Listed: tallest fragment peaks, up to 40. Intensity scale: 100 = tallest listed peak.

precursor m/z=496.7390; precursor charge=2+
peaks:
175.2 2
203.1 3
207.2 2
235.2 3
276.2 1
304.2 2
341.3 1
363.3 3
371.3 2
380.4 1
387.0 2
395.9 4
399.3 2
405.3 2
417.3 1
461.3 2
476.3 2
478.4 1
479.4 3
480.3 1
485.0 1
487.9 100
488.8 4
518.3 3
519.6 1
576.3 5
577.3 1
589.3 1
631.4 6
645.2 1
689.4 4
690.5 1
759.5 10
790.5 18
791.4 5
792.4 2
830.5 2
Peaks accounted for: y6 = 576.3 | y7 = 689.4 | y8 = 790.5 | y8^2+ = 395.9 | b2 = 203.1 | b3 = 304.2 | a2 = 175.2 | prec-H2O^2+ = 487.9 | y6 isotope = 577.3 | y7 isotope = 690.5 | y8 isotope = 791.4
Proposed peptide: AMTLDDAAGK
Chance of being right: 90%
Not ruled out: none
Modifications: none; Calculated monoisotopic mass: 991.4644 Da; Explained intensity: 70%; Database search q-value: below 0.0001; Precursor neutral mass: 991.463 Da; Order not shown by the fragments: A1-M2, D5-K10

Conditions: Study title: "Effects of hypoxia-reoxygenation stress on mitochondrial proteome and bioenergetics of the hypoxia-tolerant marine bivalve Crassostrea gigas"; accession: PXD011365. The biological source of the sample is Magallana gigas. Recorded for this sample: material: gill mitochondria; extract: phosphoprotein-enriched mitochondrial proteins. The proteins had been digested by trypsin. Fragments were measured at unit resolution, so match them within 0.5 m/z.